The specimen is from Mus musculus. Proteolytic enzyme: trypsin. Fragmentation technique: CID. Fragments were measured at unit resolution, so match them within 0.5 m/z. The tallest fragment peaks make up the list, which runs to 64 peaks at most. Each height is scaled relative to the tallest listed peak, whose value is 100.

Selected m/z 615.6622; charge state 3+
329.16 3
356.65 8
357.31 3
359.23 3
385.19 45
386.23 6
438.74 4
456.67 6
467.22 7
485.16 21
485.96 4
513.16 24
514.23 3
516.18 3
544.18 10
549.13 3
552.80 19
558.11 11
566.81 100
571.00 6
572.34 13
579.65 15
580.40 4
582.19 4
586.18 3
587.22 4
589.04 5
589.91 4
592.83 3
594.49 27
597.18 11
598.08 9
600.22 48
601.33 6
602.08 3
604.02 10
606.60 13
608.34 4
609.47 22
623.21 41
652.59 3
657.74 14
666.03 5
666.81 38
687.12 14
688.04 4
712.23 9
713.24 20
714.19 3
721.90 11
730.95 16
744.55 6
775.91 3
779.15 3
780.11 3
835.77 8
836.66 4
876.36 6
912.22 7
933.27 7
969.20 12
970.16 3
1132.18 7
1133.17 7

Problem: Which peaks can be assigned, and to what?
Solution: y3 +PLR = 385.19; y4 +Q = 513.16; y5 +S = 600.22; y6 +L = 713.24; y7 +Y = 876.36; y7^2 = 438.74; y8 +G = 933.27; y8^2 = 467.22; y10^2 +PQ = 579.65; b3 +[TMT6plex]-LDN = 572.34; b4 +D = 687.12; b6 +PQ = 912.22; b7 +G = 969.20; b7^2 = 485.16; b8^2 +Y = 566.81; b9^2 +L = 623.21; b10^2 +S = 666.81; b11^2 +Q = 730.95; b13^2 +PL = 835.77; y5-18 = 582.19; b10-18^2 = 657.74; b11-18^2 = 721.90; a3 = 544.18; y3 M+1 = 386.23; y4 M+1 = 514.23; y5 M+1 = 601.33; b4 M+1 = 688.04; y6 M+1 = 714.19; b7 M+1 = 970.16

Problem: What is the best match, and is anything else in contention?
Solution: [TMT6plex]-LDNDPQGYLSQPLR - 99%

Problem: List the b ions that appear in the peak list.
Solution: b3, b4, b6, b7, b8, b9, b10, b11 and b13.

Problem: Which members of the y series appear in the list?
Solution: y3, y4, y5, y6, y7, y8 and y10.

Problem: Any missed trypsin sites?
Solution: The peptide contains none.

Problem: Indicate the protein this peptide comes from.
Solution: E3 ubiquitin-protein ligase MYCBP2 (Mycbp2, Q7TPH6), residues 1520 to 1533.